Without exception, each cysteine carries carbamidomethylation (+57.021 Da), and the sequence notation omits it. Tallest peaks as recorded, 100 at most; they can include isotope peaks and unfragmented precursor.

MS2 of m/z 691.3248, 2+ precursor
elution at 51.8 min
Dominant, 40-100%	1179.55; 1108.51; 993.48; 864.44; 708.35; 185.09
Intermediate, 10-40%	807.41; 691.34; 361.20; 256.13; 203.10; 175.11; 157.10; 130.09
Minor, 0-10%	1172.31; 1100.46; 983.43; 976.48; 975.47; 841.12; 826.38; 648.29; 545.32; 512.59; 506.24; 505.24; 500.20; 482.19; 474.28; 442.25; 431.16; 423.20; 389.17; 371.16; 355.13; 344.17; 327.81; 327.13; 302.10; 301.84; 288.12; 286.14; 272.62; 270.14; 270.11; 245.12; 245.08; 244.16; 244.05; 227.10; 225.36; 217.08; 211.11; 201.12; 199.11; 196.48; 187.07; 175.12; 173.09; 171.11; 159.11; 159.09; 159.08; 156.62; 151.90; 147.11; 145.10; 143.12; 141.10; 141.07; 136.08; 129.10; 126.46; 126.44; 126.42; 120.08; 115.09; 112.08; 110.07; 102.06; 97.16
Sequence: TTADEGVM[+31.9898]ALWR
Estimated probability: 90%
Modifications: dioxidation on M8 | Theoretical neutral mass: 1380.6344 Da | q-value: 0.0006 | From protein: ADP/ATP translocase (SMACR_08176, A0A8S8ZKH8) | Residues: 67-78 | Protein's organism: Sordaria macrospora | Neutral mass: 1380.635 Da | Order taken from the database: none
Peak annotations:
- y7, 864.44
- y10, 1179.55
- y9, 1108.51
- y8, 993.48
- y5, 708.35
- b2-H2O, 185.09
- b2, 203.10
- a2, 175.11
- y6, 807.41
- y2, 361.20
- b3-H2O, 256.13
- int(GV), 157.10
- y4, 545.32
- b4, 389.17
- int(AD), 187.07
- int(GV-CO), 129.10
- y1, 175.12
- y8-H2O, 975.47
- y3, 474.28
- int(TAD), 288.12
- W immonium, 159.09
- int(EGV), 286.14
- int(AD-CO), 159.08
- int(DE), 245.08
- b4-H2O, 371.16
- int(TA-CO), 145.10
- b5-H2O, 500.20
- int(TA), 173.09
- int(TAD-H2O), 270.11
- E immonium, 102.06
- int(DEG), 302.10
- y2-NH3, 344.17
- int(DE-CO), 217.08

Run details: Taxon: Sordaria macrospora. Proteins were cut into peptides with trypsin.